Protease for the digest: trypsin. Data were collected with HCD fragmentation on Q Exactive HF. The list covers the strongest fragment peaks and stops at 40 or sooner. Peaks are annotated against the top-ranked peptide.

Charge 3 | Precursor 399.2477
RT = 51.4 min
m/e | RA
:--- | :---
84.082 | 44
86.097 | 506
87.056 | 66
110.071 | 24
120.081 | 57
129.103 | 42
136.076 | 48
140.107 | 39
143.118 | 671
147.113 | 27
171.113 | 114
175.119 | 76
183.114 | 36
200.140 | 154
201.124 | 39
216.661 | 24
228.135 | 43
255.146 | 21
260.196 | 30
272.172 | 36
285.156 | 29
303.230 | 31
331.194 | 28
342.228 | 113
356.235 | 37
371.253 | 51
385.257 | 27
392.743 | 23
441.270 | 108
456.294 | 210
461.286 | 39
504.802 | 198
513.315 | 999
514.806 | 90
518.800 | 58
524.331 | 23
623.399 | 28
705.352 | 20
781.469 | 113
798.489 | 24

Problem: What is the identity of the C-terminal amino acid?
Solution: Arginine, R.

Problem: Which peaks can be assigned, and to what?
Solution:
175.119 y1
272.172 y2
385.257 y3
356.235 y6^2+
798.489 y7
456.294 y8^2+
513.315 y9^2+
171.113 b2
285.156 b3
255.146 y2-17
524.331 y4-17
623.399 y5-17
781.469 y7-17
504.802 y9-17^2+
143.118 a2
183.114 internal-IS-18
200.140 internal-LN-28
201.124 internal-IS
228.135 internal-LN
86.097 Imm-L/I
87.056 Imm-N

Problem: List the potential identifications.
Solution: GLNISAVRLPR (confidence 0.99)

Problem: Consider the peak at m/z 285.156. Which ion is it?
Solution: You are looking at b3 at m/z 285.156, which corresponds to the first 3 residues (GLN), charge 1+.

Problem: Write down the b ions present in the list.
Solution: b2 and b3.

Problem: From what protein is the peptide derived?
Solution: Eukaryotic translation initiation factor 4B (EIF4B, P23588), residues 118 to 128.

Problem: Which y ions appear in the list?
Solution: y1, y2, y3, y6, y7, y8 and y9.